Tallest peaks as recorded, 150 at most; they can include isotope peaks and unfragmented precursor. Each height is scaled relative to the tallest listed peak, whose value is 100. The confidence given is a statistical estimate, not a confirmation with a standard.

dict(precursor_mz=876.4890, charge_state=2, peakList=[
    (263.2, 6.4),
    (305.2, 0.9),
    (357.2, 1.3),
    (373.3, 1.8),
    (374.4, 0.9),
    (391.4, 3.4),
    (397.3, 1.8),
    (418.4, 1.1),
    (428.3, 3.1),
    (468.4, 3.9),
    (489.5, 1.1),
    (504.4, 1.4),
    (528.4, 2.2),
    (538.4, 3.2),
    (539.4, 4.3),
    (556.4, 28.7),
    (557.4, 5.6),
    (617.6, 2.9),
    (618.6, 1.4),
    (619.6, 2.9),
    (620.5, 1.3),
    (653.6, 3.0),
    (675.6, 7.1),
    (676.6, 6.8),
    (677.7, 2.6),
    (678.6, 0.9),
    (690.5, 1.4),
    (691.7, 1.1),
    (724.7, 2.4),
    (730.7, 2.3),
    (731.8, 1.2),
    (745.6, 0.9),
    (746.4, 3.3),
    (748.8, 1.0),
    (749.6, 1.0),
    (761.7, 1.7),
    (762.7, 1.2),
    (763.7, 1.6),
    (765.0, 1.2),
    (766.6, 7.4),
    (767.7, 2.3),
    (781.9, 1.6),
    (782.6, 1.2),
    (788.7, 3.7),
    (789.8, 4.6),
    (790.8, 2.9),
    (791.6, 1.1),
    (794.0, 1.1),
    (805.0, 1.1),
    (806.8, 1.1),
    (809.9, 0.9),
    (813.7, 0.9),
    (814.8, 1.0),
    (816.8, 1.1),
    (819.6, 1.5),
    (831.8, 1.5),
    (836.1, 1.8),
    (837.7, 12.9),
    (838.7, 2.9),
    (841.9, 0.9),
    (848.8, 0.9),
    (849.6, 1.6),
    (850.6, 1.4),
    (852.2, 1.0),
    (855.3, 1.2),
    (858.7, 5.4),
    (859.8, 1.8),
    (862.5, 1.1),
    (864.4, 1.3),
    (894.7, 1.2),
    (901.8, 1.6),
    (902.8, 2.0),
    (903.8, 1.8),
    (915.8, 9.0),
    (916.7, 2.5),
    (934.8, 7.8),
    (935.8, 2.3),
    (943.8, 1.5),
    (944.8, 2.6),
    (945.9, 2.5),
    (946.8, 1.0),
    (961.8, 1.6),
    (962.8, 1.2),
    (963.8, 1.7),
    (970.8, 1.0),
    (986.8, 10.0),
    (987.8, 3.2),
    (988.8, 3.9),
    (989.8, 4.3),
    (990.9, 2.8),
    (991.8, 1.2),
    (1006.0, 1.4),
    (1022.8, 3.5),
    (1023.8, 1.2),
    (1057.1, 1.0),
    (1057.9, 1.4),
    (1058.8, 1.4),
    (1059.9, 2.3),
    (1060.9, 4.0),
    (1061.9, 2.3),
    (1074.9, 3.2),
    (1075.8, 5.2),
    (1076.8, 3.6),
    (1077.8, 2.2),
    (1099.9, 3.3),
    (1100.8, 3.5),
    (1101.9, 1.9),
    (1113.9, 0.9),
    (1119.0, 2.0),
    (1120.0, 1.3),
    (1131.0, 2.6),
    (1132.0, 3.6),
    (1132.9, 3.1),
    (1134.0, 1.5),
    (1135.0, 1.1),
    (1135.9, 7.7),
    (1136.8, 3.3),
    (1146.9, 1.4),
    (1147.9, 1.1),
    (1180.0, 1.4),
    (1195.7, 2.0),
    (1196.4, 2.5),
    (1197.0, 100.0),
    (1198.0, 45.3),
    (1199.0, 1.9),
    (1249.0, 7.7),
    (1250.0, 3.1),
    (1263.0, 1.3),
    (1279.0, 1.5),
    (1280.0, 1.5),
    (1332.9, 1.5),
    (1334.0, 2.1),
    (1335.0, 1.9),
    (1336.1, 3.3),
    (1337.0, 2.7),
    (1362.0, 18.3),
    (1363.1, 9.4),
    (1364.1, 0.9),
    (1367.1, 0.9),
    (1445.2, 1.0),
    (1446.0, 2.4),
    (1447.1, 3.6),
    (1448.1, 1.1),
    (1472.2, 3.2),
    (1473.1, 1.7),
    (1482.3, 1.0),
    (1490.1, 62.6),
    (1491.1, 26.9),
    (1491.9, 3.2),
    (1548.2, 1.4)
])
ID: AAQDGIPLAGQILLQPF
Confidence in the match: 99%
Other contenders: none
Precursor error: +1.0 ppm | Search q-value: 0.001 | Precursor neutral mass: 1750.963 Da | Residues the ladder does not order: A1-I6, P16-F17
Marked peaks: 263.2 = y2, 391.4 = y3, 528.4 = a6, 538.4 = b6-H2O, 539.4 = b6-NH3, 556.4 = b6, 557.4 = b6 isotope, 617.6 = y5, 618.6 = y5 isotope, 653.6 = b7, 730.7 = y6, 731.8 = y6 isotope, 766.6 = b8, 767.7 = b8 isotope, 837.7 = b9, 838.7 = b9 isotope, 858.7 = y7, 859.8 = y7 isotope, 915.8 = y8, 916.7 = y8 isotope, 986.8 = y9, 987.8 = y9 isotope, 1022.8 = b11, 1023.8 = b11 isotope, 1099.9 = y10, 1135.9 = b12, 1136.8 = b12 isotope, 1197.0 = y11, 1198.0 = y11 isotope, 1249.0 = b13, 1250.0 = b13 isotope, 1334.0 = a14, 1362.0 = b14, 1363.1 = b14 isotope, 1472.2 = b15-H2O, 1490.1 = b15, 1491.1 = b15 isotope

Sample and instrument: The analysed material came from Selaginella moellendorffii. Sample conditions: run type: fraction series; material: green tissue; extract: native protein extract, size exclusion chromatography; fraction: SEC fraction 26. The protein sample was treated with trypsin for digestion. Source instrument: Orbitrap Fusion Lumos. Fragments were measured at unit resolution, so match them within 0.5 m/z.